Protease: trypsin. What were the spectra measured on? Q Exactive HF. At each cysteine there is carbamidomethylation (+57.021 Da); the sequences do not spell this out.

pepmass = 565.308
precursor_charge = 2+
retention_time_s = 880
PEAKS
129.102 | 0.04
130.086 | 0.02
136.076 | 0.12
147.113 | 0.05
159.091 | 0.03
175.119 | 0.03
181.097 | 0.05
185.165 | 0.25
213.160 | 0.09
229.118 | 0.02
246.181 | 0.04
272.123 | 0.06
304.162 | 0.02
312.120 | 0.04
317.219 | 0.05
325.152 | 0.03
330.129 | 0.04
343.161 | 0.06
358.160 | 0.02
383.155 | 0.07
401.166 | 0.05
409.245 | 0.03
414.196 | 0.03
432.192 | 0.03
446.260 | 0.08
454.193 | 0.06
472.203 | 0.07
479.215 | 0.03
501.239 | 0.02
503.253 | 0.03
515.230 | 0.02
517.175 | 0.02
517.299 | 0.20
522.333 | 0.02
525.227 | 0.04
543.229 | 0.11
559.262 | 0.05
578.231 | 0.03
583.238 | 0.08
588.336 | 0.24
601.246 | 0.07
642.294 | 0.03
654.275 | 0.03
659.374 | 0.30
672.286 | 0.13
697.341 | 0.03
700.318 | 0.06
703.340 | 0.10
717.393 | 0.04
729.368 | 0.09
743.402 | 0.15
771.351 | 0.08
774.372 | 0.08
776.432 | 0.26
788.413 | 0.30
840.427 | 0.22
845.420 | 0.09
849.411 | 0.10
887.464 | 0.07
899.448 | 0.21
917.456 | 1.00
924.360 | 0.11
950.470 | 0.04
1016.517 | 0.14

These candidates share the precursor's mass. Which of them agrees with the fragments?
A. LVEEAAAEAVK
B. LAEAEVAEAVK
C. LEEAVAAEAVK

A = LVEEAAAEAVK. b and y ions that find a matching peak: 11 for A, 6 for B and 7 for C.

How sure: 99%
Matched peaks:
129.102: y1-H2O
130.086: y1-NH3
147.113: y1
185.165: a2
213.160: b2
229.118: int(VE)
246.181: y2
272.123: int(EAA)
312.120: int(EEA-H2O)
317.219: y3
330.129: int(EEA)
343.161: int(EAAA)
358.160: int(VEE)
401.166: int(EEAA)
446.260: y4
517.299: y5
588.336: y6
659.374: y7
788.413: y8
899.448: y9-H2O
917.456: y9
1016.517: y10